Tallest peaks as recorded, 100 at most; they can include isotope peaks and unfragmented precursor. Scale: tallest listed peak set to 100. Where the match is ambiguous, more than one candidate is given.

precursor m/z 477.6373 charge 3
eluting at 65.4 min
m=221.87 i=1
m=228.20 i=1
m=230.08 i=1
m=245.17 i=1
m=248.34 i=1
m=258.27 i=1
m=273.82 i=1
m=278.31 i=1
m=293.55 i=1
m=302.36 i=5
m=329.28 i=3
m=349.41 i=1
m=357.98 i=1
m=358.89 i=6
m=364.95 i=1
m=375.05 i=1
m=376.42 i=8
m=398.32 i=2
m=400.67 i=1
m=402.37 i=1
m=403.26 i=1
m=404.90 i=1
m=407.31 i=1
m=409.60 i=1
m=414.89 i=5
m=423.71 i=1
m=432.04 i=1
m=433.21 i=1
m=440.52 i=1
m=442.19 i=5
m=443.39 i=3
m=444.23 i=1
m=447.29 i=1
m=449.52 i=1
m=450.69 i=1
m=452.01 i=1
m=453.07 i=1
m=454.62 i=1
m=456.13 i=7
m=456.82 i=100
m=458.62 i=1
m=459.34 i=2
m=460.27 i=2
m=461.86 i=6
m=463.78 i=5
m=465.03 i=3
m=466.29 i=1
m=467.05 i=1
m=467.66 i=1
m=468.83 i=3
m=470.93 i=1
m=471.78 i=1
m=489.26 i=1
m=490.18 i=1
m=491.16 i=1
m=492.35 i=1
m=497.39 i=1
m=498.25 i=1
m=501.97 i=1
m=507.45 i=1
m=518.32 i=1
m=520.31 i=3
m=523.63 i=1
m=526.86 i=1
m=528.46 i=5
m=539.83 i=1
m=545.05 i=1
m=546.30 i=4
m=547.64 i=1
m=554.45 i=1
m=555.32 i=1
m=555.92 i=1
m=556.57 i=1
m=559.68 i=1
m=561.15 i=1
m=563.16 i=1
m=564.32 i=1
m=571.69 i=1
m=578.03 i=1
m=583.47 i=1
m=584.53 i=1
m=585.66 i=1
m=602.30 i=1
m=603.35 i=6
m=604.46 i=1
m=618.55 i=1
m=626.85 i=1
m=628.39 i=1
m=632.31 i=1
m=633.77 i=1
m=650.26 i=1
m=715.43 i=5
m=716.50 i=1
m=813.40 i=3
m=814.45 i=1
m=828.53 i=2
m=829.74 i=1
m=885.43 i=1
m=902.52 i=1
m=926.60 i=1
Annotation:
376.42,y1 +K[+229.1629]
546.30,y2 +K[+42.0106]
603.35,y3 +G
715.43,b5
828.53,b6 +I
414.89,b6++
604.46,y3 iso1
First choice: [+229.1629]-EVGSIIGK[+42.0106]K[+229.1629]
Conf.: 0.99
PTMs: a TMT 6/10/11-plex tag on the N-terminus, acetylation on K8 and a TMT 6/10/11-plex tag on K9 | Elemental formula: C59[13C]8H117N13[15N]2O18 | Calculated monoisotopic mass: 1429.8910 Da | Mass error: -0.7 ppm | Cleavages seen: 4 of 8

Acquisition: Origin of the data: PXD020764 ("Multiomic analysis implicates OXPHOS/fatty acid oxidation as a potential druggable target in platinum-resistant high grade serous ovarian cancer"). The biological source of the sample is Homo sapiens. The sample: material: cells; health: high grade serous ovarian cancer; extract: acetyl-lysine peptide enrichment (acetylome); multiplexed conditions: cell line pairs (platinum-sensitive and resistant), carboplatin 8 h, 24 h or vehicle, plus bridge channel. Digestion enzyme: trypsin. MS2 spectra: CID, acquired on Orbitrap Fusion. Fragment tolerance: 0.5 m/z.